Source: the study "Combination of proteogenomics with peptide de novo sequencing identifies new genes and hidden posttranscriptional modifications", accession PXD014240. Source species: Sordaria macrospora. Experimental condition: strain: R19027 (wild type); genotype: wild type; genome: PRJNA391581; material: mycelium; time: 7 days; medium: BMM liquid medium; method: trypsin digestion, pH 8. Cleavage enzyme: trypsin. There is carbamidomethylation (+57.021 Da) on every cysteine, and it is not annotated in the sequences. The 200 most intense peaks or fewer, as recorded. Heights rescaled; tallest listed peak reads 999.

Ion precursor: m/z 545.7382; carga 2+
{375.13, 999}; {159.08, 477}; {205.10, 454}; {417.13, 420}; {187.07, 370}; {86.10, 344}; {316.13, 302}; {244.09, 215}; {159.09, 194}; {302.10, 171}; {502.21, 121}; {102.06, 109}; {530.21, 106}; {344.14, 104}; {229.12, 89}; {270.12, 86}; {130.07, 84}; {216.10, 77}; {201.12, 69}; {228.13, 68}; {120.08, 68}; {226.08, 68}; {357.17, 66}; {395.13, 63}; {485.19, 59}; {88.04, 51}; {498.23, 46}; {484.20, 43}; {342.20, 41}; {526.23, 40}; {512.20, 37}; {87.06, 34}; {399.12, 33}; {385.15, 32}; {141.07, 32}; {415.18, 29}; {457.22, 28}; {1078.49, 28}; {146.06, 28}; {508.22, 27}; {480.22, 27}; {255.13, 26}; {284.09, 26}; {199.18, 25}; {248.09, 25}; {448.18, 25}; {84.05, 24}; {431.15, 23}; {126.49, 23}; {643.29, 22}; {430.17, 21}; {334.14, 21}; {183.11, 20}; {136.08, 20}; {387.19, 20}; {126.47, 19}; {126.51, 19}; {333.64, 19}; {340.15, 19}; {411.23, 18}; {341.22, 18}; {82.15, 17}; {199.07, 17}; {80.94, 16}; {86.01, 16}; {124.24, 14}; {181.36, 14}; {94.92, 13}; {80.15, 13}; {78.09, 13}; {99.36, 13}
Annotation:
84.05: immonium E-H2O
86.10: immonium L/I
87.06: immonium N
88.04: a1
102.06: immonium E
159.08: a2
159.09: immonium W
187.07: b2
201.12: int DI-CO
205.10: y1
216.10: int NE-CO
226.08: int NE-H2O
228.13: int LN
229.12: int DI
244.09: int NE
284.09: b3-H2O
302.10: b3
316.13: y2-H2O
334.14: y2
341.22: int ILN
342.20: int DIL
344.14: int DDI
357.17: int LNE
399.12: b4-H2O
415.18: int ADDI
417.13: b4
430.17: y3-H2O
431.15: y3-NH3
448.18: y3
502.21: a5
512.20: b5-H2O
530.21: b5
643.29: b6
Rank 1: DADDILNEW
Estimated confidence: 99%
Monoisotopic mass: 1089.4615 Da | Precursor mass error: +0.3 ppm | Neutral mass: 1089.462 Da | Order not fixed by the main ion series: D1-A2